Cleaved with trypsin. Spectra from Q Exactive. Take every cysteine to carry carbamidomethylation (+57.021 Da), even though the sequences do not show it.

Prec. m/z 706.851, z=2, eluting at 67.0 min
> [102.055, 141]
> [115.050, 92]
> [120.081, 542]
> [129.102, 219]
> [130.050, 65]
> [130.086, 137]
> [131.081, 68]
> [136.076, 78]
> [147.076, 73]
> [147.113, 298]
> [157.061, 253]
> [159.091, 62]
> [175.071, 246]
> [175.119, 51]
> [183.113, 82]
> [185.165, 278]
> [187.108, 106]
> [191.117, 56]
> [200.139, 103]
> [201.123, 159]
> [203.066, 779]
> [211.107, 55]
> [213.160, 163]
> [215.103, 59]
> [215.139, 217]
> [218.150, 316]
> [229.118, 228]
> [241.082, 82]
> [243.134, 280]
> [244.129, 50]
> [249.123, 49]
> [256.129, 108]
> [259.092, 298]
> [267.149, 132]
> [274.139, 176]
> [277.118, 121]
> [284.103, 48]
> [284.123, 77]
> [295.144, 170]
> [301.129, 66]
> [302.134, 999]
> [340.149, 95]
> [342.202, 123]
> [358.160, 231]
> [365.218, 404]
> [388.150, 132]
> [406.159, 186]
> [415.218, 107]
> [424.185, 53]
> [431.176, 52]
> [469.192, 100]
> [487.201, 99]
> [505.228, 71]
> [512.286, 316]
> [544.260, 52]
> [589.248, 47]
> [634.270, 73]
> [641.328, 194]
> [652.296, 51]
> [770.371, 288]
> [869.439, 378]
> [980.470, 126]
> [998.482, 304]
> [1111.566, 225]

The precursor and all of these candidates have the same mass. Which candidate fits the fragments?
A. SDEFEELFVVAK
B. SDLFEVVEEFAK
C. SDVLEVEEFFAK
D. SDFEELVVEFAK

Option C. Tally of matched b and y ions: 3 for A, 4 for B, 13 for C and 4 for D.

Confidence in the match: high
Explained peaks: y1 147.113, y2 218.150, y3 365.218, y4 512.286, y5 641.328, y6 770.371, y7 869.439, y8 998.482, y9 1111.566, b2 203.066, b3 302.134, b4 415.218, b5 544.260, y1-H2O 129.102, y1-NH3 130.086, y2-H2O 200.139, y2-NH3 201.123, y8-H2O 980.470, b3-H2O 284.123, a2 175.071, a3 274.139, int. VL-CO 185.165, int. DV-CO 187.108, int. EV-H2O 211.107, int. VL 213.160, int. DV 215.103, int. LE-CO 215.139, int. EV 229.118, int. EE-H2O 241.082, int. LE 243.134, int. EF-CO 249.123, int. EE 259.092, int. FF-CO 267.149, int. EF 277.118, int. FF 295.144, int. EVE-H2O 340.149, int. VLE 342.202, int. EVE 358.160, int. EEF-H2O 388.150, int. EEF 406.159, int. EFF 424.185, int. EVEE 487.201, int. VEEF 505.228, immonium E 102.055, immonium F 120.081